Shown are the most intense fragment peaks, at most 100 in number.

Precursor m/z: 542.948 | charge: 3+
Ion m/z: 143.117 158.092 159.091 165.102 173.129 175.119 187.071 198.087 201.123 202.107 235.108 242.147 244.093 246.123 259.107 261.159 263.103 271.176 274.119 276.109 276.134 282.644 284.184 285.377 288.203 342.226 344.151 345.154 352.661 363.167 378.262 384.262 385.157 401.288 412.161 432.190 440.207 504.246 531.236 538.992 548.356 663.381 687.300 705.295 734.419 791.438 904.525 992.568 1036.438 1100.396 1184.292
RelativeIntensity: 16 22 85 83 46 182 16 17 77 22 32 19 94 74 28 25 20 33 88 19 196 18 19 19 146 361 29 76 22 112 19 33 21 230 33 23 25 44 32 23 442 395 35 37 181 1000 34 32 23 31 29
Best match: FQSWSSIGADFLIR
Assignment confidence: high, 99%
Also possible: n/a
Formula: C76H111N19O21; Cleavages seen: 10 of 13; Source protein: Tol-Pal system protein TolB (tolB, Q6MRB2); Location: 108-121; Organism: Bdellovibrio bacteriovorus; Measured neutral mass: 1625.822 Da
Interpreted peaks: [(158.092, "y1-NH3"), (159.091, "imm W"), (173.129, "internal SI-CO"), (175.119, "y1"), (187.071, "internal AD"), (201.123, "internal SI"), (235.108, "internal DF-CO"), (244.093, "internal GAD"), (246.123, "internal SW-CO"), (259.107, "b2-NH3"), (261.159, "internal FL"), (263.103, "internal DF"), (271.176, "y2-NH3"), (274.119, "internal SW"), (276.134, "b2"), (288.203, "y2"), (345.154, "b3-H2O"), (363.167, "b3"), (384.262, "y3-NH3"), (401.288, "y3"), (531.236, "b4-H2O"), (548.356, "y4"), (663.381, "y5"), (705.295, "b6-H2O"), (734.419, "y6"), (791.438, "y7"), (904.525, "y8")]

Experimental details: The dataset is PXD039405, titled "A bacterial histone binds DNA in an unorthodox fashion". Sample conditions: organism: Bdellovibrio bacteriovorus; material: cells; extract: whole cell extract; method: Q Exactive, HCD, 120 min gradient. The digesting enzyme was trypsin. Fragmented by HCD.